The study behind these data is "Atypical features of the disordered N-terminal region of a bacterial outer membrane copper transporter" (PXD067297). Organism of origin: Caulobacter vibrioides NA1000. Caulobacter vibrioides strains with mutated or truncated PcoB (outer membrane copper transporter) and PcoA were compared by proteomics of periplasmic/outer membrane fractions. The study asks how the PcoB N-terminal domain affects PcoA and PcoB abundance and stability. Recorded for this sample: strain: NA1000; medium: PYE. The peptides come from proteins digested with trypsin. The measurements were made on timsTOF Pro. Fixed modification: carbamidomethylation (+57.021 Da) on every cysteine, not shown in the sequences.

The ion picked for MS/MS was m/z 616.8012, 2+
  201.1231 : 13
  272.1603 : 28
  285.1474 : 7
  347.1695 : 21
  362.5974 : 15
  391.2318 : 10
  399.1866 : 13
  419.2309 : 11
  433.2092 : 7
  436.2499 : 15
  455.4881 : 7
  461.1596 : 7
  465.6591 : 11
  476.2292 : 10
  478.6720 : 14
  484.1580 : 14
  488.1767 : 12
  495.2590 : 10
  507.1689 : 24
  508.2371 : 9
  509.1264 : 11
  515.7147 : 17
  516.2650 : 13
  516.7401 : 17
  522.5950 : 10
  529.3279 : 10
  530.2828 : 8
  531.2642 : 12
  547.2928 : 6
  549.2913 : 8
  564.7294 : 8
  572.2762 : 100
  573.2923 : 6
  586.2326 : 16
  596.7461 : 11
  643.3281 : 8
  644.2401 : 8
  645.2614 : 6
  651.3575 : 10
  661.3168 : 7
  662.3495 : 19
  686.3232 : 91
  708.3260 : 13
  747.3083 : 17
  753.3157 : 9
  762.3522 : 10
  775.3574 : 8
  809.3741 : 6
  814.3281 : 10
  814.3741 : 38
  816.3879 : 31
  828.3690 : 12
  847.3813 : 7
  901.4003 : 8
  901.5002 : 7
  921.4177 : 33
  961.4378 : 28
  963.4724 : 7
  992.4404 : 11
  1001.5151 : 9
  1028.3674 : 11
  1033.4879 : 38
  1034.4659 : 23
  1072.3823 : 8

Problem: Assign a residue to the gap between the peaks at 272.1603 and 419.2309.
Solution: The distance between the peaks is 147.0706, which fits the residue mass of phenylalanine (F), 147.0684.

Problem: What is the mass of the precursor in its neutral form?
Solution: It is 1231.588 Da, since (m/z − 1.00728) × 2 gives that value.

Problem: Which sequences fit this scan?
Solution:
1) TVAFQNPDGQR, firm, 99%

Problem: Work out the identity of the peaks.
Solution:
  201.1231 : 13 b2+
  272.1603 : 28 b3+
  285.1474 : 7 ?
  347.1695 : 21 AFQ internal
  362.5974 : 15 ?
  391.2318 : 10 a4+
  399.1866 : 13 y7-NH3++
  419.2309 : 11 b4+
  433.2092 : 7 ?
  436.2499 : 15 ?
  455.4881 : 7 ?
  461.1596 : 7 ?
  465.6591 : 11 ?
  476.2292 : 10 ?
  478.6720 : 14 ?
  484.1580 : 14 ?
  488.1767 : 12 ?
  495.2590 : 10 ?
  507.1689 : 24 ?
  508.2371 : 9 y9-NH3++
  509.1264 : 11 ?
  515.7147 : 17 ?
  516.2650 : 13 ?
  516.7401 : 17 y9++
  522.5950 : 10 ?
  529.3279 : 10 ?
  530.2828 : 8 ?
  531.2642 : 12 ?
  547.2928 : 6 b5+
  549.2913 : 8 ?
  564.7294 : 8 ?
  572.2762 : 100 y5+
  573.2923 : 6 ?
  586.2326 : 16 ?
  596.7461 : 11 ?
  643.3281 : 8 b6-H2O+
  644.2401 : 8 ?
  645.2614 : 6 ?
  651.3575 : 10 ?
  661.3168 : 7 ?
  662.3495 : 19 ?
  686.3232 : 91 y6+
  708.3260 : 13 ?
  747.3083 : 17 ?
  753.3157 : 9 ?
  762.3522 : 10 ?
  775.3574 : 8 ?
  809.3741 : 6 ?
  814.3281 : 10 ?
  814.3741 : 38 y7+
  816.3879 : 31 ?
  828.3690 : 12 ?
  847.3813 : 7 ?
  901.4003 : 8 ?
  901.5002 : 7 ?
  921.4177 : 33 ?
  961.4378 : 28 y8+
  963.4724 : 7 ?
  992.4404 : 11 ?
  1001.5151 : 9 ?
  1028.3674 : 11 ?
  1033.4879 : 38 ?
  1034.4659 : 23 ?
  1072.3823 : 8 ?

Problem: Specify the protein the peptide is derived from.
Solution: Glucosylceramidase (CCNA_01833, A0A0H3C8X1), residues 422 to 432.

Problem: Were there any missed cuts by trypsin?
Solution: There are none.

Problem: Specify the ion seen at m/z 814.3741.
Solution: The signal at m/z 814.3741 is annotated y7+: the last 7 residues (QNPDGQR), charge 1+.